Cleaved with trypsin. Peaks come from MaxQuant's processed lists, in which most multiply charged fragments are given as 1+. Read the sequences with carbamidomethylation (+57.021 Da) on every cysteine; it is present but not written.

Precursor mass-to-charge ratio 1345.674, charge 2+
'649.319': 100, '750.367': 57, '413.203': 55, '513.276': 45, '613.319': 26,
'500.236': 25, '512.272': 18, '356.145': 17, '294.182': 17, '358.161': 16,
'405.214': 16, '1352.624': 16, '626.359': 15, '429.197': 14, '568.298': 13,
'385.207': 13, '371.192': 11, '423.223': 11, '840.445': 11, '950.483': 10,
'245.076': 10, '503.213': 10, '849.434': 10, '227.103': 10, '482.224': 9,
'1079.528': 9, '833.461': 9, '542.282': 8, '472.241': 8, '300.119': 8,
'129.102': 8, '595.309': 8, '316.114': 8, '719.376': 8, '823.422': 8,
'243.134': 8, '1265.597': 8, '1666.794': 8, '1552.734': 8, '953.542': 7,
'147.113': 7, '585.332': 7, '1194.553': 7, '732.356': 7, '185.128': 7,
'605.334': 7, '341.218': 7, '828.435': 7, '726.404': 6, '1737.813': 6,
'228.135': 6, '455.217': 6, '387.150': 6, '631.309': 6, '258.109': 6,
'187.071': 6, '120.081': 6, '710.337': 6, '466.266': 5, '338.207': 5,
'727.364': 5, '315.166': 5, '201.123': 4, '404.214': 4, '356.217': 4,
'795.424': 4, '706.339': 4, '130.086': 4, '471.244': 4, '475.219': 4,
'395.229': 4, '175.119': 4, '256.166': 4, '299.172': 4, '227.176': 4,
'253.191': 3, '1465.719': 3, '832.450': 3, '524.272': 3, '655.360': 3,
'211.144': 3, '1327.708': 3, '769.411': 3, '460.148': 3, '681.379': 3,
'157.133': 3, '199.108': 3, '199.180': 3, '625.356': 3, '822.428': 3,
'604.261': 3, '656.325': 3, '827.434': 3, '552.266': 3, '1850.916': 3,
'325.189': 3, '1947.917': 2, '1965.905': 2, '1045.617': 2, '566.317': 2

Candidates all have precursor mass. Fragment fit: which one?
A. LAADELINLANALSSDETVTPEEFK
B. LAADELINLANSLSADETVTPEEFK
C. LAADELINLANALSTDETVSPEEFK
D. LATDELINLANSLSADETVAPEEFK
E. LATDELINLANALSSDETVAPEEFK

Option B. b and y ions matched to peaks: 22 for A, 24 for B, 17 for C, 6 for D and 6 for E.

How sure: 0.99
Fragment ions: 120.081 is F immonium, 129.102 is y1-H2O, 130.086 is y1-NH3, 147.113 is y1, 157.133 is a2, 185.128 is b2, 187.071 is int AD, 199.108 is int TP, 199.180 is int LI-CO, 201.123 is int SL, 227.103 is int PE, 227.176 is int LI, 228.135 is int IN, 243.134 is int EL, 245.076 is int DE, 256.166 is b3, 258.109 is int AAD, 294.182 is y2, 299.172 is int NLA, 315.166 is int NSL, 316.114 is int ADE, 338.207 is int ELI-H2O, 341.218 is int LIN, 356.145 is int PEE, 356.217 is int ELI, 358.161 is int DEL, 371.192 is b4, 387.150 is int AADE, 405.214 is y3-H2O, 423.223 is y3, 429.197 is int ADEL, 471.244 is int DELI, 472.241 is a5, 482.224 is b5-H2O, 500.236 is b5, 503.213 is int PEEF, 552.266 is y4, 595.309 is b6-H2O, 613.319 is b6, 631.309 is y5-H2O, 649.319 is y5, 726.404 is b7, 732.356 is y6-H2O, 750.367 is y6, 822.428 is b8-H2O, 823.422 is b8-NH3, 840.445 is b8, 849.434 is y7, 950.483 is y8, 1079.528 is y9, 1194.553 is y10, 1265.597 is y11, 1352.624 is y12, 1465.719 is y13, 1552.734 is y14, 1666.794 is y15, 1737.813 is y16, 1850.916 is y17, 1947.917 is y18-NH3